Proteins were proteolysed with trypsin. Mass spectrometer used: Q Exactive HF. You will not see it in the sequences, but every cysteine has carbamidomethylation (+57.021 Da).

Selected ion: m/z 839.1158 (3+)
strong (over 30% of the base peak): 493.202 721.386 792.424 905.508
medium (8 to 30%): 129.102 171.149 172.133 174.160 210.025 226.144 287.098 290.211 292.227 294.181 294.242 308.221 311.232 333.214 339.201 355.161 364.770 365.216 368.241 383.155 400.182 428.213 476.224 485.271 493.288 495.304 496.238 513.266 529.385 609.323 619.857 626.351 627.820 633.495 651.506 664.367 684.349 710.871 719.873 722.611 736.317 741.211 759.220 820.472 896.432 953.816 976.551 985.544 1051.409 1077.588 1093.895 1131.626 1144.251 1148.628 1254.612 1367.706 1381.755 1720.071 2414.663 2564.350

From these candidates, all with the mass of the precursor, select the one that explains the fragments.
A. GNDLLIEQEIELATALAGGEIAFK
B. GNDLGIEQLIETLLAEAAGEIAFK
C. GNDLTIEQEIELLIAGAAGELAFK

Candidate A: GNDLLIEQEIELATALAGGEIAFK. b and y ions that find a matching peak: 15 for A, 5 for B and 5 for C.

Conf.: near certain
Ions assigned: 294.181 (y2) | 365.216 (y3) | 664.367 (y6) | 721.386 (y7) | 792.424 (y8) | 905.508 (y9) | 976.551 (y10) | 1077.588 (y11) | 1148.628 (y12) | 287.098 (b3) | 400.182 (b4) | 513.266 (b5) | 626.351 (b6) | 1254.612 (b11) | 1367.706 (b12) | 129.102 (y1-18) | 383.155 (b4-17) | 496.238 (b5-17) | 609.323 (b6-17) | 485.271 (a5)